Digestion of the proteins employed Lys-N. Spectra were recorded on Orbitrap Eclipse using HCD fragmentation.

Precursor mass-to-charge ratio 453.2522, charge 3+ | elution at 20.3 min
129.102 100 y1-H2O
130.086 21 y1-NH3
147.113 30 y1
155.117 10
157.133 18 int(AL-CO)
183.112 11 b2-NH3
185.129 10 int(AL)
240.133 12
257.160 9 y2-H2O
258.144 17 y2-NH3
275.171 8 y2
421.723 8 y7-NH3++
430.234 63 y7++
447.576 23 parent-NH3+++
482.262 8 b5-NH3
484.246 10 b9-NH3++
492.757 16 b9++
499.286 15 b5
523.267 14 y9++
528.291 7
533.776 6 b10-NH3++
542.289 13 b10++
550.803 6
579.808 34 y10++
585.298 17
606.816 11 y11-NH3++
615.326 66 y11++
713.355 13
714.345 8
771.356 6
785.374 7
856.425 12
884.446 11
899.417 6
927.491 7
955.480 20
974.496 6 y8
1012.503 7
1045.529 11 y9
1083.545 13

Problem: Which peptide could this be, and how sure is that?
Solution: KALADEREAVQK
Probability correct: 99%